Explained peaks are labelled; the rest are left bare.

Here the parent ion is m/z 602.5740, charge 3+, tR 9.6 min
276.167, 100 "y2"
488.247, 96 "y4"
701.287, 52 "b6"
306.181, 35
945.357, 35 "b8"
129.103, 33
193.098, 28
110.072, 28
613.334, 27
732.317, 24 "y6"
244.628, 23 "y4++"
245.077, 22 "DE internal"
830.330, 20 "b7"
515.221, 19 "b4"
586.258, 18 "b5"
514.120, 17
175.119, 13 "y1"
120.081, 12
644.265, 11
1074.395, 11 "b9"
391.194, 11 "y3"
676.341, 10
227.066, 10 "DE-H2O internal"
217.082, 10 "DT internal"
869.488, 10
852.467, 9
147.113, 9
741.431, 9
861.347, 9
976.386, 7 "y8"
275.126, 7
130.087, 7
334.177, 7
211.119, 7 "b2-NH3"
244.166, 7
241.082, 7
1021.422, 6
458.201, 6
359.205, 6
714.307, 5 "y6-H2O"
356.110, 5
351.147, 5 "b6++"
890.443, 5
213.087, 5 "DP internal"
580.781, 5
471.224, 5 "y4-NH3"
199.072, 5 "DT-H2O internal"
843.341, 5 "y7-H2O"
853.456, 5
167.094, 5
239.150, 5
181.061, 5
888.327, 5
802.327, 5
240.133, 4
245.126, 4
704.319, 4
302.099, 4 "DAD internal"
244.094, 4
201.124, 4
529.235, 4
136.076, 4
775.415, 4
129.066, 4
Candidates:
#1 ARD[Carbamidomethyl]DADEDEEDPDTR	0.25
#2 ARDD[Carbamidomethyl]ADEDEEDPDTR	0.25
#3 [Carbamidomethyl]-ARDDADEDEEDPDTR	0.15
Measured neutral mass: 1804.700 Da

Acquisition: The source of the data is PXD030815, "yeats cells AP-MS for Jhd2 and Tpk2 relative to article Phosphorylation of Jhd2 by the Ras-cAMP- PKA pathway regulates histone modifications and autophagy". The analysed material came from Saccharomyces cerevisiae. Sample conditions: material: affinity-purified protein complexes from cell lysate; medium: YPD rich medium; time: grown to OD600 1.0; extract: anti-FLAG or IgG bead affinity purification, on-bead trypsin digest. The peptides result from digestion with trypsin. Acquisition: HCD on Q Exactive HF.